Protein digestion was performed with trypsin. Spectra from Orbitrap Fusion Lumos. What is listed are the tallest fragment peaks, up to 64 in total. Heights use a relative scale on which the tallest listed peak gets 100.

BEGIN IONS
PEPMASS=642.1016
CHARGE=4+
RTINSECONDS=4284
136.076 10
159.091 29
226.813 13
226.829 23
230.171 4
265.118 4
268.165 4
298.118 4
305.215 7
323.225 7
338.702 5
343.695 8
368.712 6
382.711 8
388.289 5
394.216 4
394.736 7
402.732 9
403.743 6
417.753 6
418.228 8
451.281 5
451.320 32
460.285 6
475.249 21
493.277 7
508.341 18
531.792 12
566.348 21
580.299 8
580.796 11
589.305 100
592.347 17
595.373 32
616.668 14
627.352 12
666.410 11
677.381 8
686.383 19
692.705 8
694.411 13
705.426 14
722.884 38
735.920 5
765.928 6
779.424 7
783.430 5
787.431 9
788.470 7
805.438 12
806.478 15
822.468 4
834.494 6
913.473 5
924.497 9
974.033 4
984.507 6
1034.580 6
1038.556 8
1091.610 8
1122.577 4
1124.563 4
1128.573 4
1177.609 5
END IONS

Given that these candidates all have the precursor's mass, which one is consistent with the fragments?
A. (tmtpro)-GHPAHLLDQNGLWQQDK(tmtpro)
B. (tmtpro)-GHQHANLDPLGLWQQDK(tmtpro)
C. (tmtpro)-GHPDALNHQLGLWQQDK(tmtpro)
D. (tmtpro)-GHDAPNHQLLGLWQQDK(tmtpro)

It is B, (tmtpro)-GHQHANLDPLGLWQQDK(tmtpro). The b and y ion matches total 7 for A, 13 for B, 6 for C and 6 for D.

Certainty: 99%
Peak identities:
  159.091 immonium W
  268.165 internal-PLG
  305.215 whole tag
  338.702 y3-H2O++
  382.711 b4++
  402.732 y4-H2O++
  418.228 b5++
  451.320 y1
  475.249 b6++
  531.792 b7++
  566.348 y2
  580.299 b8-H2O++
  580.796 b8-NH3++
  589.305 b8++
  627.352 b3
  677.381 y3-NH3
  686.383 y9-NH3++
  694.411 y3
  722.884 b11++
  779.424 b12++
  805.438 y4-NH3
  822.468 y4
  1177.609 b8
Apparently also in the isolation window: (tmtpro)-GMVITIDGPAASGK(tmtpro) [z=3] - b2 493.277, y2 508.341, b3 592.347, y3 595.373, y4 666.410, b4 705.426, b5 806.478, b8 1091.610